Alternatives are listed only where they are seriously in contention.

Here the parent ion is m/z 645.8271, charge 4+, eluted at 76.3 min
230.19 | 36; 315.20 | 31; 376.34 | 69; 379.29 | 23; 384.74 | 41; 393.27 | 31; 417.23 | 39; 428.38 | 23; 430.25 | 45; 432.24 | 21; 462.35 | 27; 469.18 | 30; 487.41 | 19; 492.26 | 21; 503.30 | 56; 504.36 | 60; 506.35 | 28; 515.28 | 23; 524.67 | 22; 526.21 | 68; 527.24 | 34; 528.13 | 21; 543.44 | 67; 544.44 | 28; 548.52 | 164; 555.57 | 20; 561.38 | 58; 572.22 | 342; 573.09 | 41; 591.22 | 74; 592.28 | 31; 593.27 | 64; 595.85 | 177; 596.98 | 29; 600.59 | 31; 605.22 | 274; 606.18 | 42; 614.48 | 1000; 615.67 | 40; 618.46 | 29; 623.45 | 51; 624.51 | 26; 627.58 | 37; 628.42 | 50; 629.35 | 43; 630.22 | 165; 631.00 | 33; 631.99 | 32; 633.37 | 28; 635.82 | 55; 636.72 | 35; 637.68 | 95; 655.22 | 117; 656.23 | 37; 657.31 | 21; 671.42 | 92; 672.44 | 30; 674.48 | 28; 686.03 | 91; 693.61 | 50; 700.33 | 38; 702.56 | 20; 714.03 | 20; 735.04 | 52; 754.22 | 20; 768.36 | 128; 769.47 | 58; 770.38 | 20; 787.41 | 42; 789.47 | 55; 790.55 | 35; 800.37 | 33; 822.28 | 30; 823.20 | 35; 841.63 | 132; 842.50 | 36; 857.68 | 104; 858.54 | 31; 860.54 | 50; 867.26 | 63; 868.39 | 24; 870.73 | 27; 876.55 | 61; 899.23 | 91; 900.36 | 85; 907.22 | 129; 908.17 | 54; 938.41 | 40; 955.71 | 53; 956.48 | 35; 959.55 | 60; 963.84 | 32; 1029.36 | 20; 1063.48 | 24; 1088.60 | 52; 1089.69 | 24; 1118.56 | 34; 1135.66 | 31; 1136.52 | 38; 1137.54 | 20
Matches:
1) [TMT6plex]-TVLQIDPDHHWAAVLEM[Oxidation]GM[Oxidation]R [99%]
Matched intensity: 34%
Backbone bonds with an ion: 10 of 19
Identified fragments:
  526.21 y4
  655.22 y5
  768.36 y6
  938.41 y8
  841.63 y14²⁺
  899.23 y15²⁺
  637.68 y16³⁺
  430.25 b2
  543.44 b3
  671.42 b4
  548.52 b12³⁺
  857.68 b13²⁺
  572.22 b13³⁺
  907.22 b14²⁺
  605.22 b14³⁺
  686.03 b16³⁺
  544.44 b3 iso1
  656.23 y5 iso1
  672.44 b4 iso1
  769.47 y6 iso1

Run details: Sample source (organism): Synechococcus elongatus PCC 7942 = FACHB-805. Experimental condition: strain: PCC 7942; time: dawn; extract: soluble supernatant fraction. The proteins underwent trypsin digestion. The spectra come from Orbitrap Fusion Lumos, and fragmentation was by CID. Fragment tolerance: 0.5 m/z.